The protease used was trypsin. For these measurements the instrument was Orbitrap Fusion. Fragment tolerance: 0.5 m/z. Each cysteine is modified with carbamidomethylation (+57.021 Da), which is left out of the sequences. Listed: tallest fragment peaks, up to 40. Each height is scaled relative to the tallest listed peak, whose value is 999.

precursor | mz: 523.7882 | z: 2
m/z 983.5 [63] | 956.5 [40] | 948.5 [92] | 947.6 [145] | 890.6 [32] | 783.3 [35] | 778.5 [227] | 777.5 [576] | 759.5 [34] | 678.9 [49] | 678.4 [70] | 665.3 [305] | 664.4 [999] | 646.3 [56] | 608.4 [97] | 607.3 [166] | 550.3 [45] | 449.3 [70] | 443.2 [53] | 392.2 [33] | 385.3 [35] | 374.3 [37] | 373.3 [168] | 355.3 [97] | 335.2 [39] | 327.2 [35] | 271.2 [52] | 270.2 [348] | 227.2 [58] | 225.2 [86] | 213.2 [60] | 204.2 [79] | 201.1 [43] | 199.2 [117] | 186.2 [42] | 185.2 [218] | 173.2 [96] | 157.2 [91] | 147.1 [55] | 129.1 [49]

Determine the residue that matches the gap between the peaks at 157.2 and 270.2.
The distance between the peaks is 113.0, which fits the residue mass of leucine or isoleucine (L/I), 113.1.

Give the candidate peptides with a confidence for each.
VGIIGGTGGMGK (0.99)

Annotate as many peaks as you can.
147.1 y1
157.2 b2
204.2 y2
270.2 b3
335.2 y3
355.3 a4
392.2 y4
449.3 y5
550.3 y6
607.3 y7
646.3 y8-H2O
664.4 y8
665.3 y8 13C
759.5 y9-H2O
777.5 y9
778.5 y9 13C
890.6 y10
947.6 y11
948.5 y11 13C

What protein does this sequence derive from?
NADP oxidoreductase coenzyme F420-dependent (Nmar_0180, A9A1V5), residues 3 to 14.